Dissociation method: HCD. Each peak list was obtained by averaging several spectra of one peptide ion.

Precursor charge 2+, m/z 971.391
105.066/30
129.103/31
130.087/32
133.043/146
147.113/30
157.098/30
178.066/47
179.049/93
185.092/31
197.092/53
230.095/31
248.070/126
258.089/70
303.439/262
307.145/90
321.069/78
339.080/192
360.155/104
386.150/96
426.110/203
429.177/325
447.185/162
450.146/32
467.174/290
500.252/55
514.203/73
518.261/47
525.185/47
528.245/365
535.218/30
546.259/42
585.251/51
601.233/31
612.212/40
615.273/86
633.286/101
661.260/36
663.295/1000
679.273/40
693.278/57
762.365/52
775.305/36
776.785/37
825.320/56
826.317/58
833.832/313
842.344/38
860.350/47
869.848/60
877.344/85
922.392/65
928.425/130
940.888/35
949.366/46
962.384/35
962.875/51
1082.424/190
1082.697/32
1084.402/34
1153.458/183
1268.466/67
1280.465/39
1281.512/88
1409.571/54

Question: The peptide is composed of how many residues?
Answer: It has 16 residues.

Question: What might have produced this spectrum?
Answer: TSSPC[+57.0215]QQAC[+57.0215]C[+57.0215]VPVC[+57.0215]C[+57.0215]K
How sure: 99%
Alternative assignments: -

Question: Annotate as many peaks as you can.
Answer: 129.103 -> y1-H2O, 130.087 -> y1-NH3, 133.043 -> imm(C(cam)), 147.113 -> y1, 157.098 -> internal-SP-CO, 185.092 -> internal-SP, 230.095 -> internal-PC[+57.0215]-CO, 258.089 -> internal-PC[+57.0215], 307.145 -> y2, 321.069 -> internal-C[+57.0215]C[+57.0215], 386.150 -> internal-PC[+57.0215]Q, 450.146 -> y3-NH3, 467.174 -> y3, 514.203 -> internal-PC[+57.0215]QQ, 585.251 -> internal-PC[+57.0215]QQA, 661.260 -> b6, 663.295 -> y5, 762.365 -> y6, 776.785 -> y12-NH3^2+, 825.320 -> y13-NH3^2+, 833.832 -> y13^2+, 842.344 -> b8-H2O, 860.350 -> b8, 877.344 -> y14^2+, 922.392 -> y7, 962.384 -> precursor-H2O^2+, 962.875 -> precursor-NH3^2+, 1082.424 -> y8, 1153.458 -> y9, 1281.512 -> y10, 1409.571 -> y11

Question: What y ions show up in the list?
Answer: y1, y2, y3, y5, y6, y7, y8, y9, y10, y11, y13 and y14.

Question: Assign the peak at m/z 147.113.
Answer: The identity of the m/z 147.113 peak is y1: the last residue (K), charge 1+.

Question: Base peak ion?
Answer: That's y5 at m/z 663.295, in other words the last 5 residues (PVCCK), charge 1+.

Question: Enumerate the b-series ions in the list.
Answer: b6 and b8.